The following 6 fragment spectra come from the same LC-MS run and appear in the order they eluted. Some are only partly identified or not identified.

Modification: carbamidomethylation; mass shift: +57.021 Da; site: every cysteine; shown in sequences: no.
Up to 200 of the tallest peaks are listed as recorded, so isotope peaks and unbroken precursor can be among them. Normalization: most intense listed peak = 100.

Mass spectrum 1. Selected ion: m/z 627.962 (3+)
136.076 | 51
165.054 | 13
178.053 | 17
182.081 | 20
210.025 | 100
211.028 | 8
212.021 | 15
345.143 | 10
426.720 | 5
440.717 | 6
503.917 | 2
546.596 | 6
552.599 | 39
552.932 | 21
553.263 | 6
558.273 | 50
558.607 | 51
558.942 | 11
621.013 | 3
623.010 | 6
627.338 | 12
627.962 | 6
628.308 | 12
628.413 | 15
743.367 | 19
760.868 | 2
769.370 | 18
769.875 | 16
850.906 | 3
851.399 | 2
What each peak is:
136.076  Imm-Y
182.081  y1
743.367  b7
769.370  b14^2
769.875  b14^2 M+1
345.143  y2
627.962  prec^3
440.717  b8^2
850.906  b15^2
Proposed sequence: GVRDVTDHSQKENAYY
Est. probability: 0.90
PTMs: none; Chemical formula: C80H120N24O29; Monoisotopic mass: 1880.8653 Da; Explained intensity: 27%; Observed mass: 1880.864 Da; Residues whose order the peaks leave open: G1-D7, S9-A14

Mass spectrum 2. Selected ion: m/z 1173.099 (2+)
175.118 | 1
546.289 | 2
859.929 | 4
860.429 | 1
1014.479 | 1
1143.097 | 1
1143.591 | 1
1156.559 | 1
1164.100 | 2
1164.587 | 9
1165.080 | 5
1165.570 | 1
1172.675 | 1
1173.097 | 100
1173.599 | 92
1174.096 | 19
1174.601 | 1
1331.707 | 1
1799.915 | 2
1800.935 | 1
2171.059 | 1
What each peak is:
1173.097  prec^2
1173.599  prec^2 M+1
1174.096  prec^2 M+2
1164.587  prec-NH3^2
1165.080  prec-NH3^2 M+1
546.289  y4
1164.100  prec-H2O^2
1799.915  b17
175.118  y1
1014.479  y8
1174.601  prec^2 M+3
2171.059  b20
1331.707  b13
Proposed sequence: VLSAGIATNPNHRPQQDELER
Est. probability: 0.60
Observed mass: 2344.183 Da

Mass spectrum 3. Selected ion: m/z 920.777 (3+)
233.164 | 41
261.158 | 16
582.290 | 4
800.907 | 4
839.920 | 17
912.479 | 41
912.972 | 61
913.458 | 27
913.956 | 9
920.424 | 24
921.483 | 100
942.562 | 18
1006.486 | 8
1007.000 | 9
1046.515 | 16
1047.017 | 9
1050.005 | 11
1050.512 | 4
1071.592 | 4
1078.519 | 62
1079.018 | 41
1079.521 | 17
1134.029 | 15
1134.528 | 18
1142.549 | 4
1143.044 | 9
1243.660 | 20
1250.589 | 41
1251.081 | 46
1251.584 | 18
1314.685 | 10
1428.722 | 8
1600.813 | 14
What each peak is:
1078.519  y21^2
1251.081  y24^2 M+1
233.164  a2
1079.018  y21^2 M+1
1250.589  y24^2
913.458  y18^2
1251.584  y24^2 M+2
1134.528  y22-NH3^2 M+1
839.920  y17^2
1079.521  y21^2 M+2
261.158  b2
1046.515  y21-CH4SO^2
1134.029  y22-NH3^2
1050.005  y20^2
1047.017  y21-CH4SO^2 M+1
1143.044  y22^2 M+1
913.956  y18^2 M+1
1006.486  y19^2
1142.549  y22^2
1050.512  y20^2 M+1
Proposed sequence: IFSEQGSWM[Oxidation]TGADVEGGNKGHRPGVK
Est. probability: 0.85
PTMs: oxidation on M9; Chemical formula: C118H182N36O39S; Monoisotopic mass: 2759.3086 Da; Explained intensity: 58%; Observed mass: 2759.309 Da; Residues whose order the peaks leave open: I1-F2, S3-E4, T10-K26

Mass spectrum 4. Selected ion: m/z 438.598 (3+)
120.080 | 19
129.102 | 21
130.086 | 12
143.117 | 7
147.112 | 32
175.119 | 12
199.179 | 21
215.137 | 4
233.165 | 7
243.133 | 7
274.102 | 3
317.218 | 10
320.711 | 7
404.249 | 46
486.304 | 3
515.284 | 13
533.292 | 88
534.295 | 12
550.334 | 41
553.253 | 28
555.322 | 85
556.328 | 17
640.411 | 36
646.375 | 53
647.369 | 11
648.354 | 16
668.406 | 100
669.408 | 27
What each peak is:
668.406  b6
533.292  y5
555.322  b5
646.375  y6
404.249  y4
640.411  a6
147.112  y1
669.408  b6 M+1
129.102  y1-H2O
556.328  b5 M+1
515.284  y5-H2O
534.295  y5 M+1
130.086  y1-NH3
317.218  y3
243.133  int. IE
215.137  int. IE-CO
274.102  int. ESG
Proposed sequence: ERVLGLIESGIK
Est. probability: 0.99
PTMs: none; Chemical formula: C58H104N16O18; Monoisotopic mass: 1312.7715 Da; Explained intensity: 76%; Observed mass: 1312.772 Da; Residues whose order the peaks leave open: E1-G5, G10-I11

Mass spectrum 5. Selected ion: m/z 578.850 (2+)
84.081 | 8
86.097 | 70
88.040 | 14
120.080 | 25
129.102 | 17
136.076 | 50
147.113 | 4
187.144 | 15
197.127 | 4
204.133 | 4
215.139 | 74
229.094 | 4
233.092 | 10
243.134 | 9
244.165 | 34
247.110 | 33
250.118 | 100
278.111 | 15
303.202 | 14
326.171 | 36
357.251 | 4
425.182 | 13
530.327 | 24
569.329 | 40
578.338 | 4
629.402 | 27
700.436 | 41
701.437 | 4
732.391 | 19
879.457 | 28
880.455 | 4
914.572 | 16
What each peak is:
215.139  a2
86.097  Imm-L/I
700.436  y8
326.171  b3-H2O
629.402  y7
530.327  y6
129.102  y1-H2O
914.572  y10
303.202  y3
243.134  b2
84.081  Imm-K-NH3
701.437  y8 M+1
204.133  y2
147.113  y1
Proposed sequence: EITLAVAGVVGK
Est. probability: 0.99
PTMs: none; Chemical formula: C52H93N13O16; Monoisotopic mass: 1155.6863 Da; Explained intensity: 45%; Observed mass: 1155.685 Da; Residues whose order the peaks leave open: E1-I2, T3-L4, A7-V9
Probably mixed in: NYFYPDLPK [z=2] - y2 244.165, b2 278.111, y3 357.251, b3 425.182, y5 569.329, y6 732.391, y7 879.457

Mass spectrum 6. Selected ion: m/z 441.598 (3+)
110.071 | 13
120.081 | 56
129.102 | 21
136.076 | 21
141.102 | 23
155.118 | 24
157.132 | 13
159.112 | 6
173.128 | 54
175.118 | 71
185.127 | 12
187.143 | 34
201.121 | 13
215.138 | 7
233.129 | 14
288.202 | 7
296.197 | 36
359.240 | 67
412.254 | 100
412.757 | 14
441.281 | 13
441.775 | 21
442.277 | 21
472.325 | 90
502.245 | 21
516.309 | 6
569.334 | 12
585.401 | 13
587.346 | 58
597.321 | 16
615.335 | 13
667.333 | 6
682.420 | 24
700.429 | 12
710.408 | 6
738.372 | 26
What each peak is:
472.325  y4
175.118  y1
359.240  y3
738.372  b7
110.071  Imm-H
585.401  y5
288.202  y2
667.333  b6
Proposed sequence: VHSLTEALIALR
Est. probability: 0.99
PTMs: none; Chemical formula: C59H103N17O17; Monoisotopic mass: 1321.7718 Da; Explained intensity: 30%; Observed mass: 1321.772 Da; Residues whose order the peaks leave open: V1-E6

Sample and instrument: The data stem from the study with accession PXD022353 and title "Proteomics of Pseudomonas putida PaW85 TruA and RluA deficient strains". Taxon: Pseudomonas putida KT2440. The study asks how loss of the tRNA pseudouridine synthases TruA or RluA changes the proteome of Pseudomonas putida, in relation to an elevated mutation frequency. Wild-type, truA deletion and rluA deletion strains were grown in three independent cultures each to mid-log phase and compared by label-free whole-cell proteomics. Sample conditions: strain: PaW85 (KT2440 isogenic); material: whole cells; genotype: rluA deletion; medium: M9 glucose + casamino acids; time: mid-log phase. Digestion protease: trypsin. Instrument of acquisition: LTQ Orbitrap XL.